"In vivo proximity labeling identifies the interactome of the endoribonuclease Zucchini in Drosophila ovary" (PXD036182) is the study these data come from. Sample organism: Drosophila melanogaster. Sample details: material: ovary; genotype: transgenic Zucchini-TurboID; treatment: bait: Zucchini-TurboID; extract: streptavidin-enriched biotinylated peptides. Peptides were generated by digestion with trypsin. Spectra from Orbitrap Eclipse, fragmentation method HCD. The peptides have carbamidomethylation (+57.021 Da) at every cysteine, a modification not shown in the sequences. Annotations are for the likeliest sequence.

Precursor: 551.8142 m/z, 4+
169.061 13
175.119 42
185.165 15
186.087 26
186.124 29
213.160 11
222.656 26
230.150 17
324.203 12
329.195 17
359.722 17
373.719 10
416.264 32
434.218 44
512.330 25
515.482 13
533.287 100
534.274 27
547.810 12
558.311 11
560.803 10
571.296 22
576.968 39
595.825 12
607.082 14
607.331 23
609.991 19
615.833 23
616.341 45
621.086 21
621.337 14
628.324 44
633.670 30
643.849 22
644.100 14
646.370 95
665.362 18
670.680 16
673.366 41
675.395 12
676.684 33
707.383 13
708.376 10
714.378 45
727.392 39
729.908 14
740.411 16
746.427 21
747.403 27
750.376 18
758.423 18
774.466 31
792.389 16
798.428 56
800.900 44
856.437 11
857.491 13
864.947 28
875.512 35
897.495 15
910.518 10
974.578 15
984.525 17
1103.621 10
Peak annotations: y1 at 175.12 | internal IV-CO at 185.17 | internal IV at 213.16 | internal TK at 230.15 | b5-H2O²⁺ at 329.20 | b6²⁺ at 373.72 | y3 at 434.22 | b4 at 512.33 | y4 at 533.29 | b11²⁺ at 615.83 | y11²⁺ at 616.34 | y5 at 646.37 | b12²⁺ at 665.36 | y12²⁺ at 673.37 | b5 at 675.40 | b13-NH3²⁺ at 707.38 | y13²⁺ at 729.91 | b6 at 746.43 | y6 at 774.47 | y7 at 875.51 | y8 at 974.58 | y9 at 1103.62
Sequence: NRLKYALNGAEVTKIVMQR
Assignment confidence: 0.99
Also possible: none found
Mods: none
Formula: C96H166N30O27S
Theoretical neutral mass: 2203.2259 Da
Mass error: +0.8 ppm
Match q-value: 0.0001
Source protein: Small ribosomal subunit protein eS4 (RpS4, P41042)
Protein positions: 50-68
Order not shown by the fragments: N1-K4, G9-A10, M17-Q18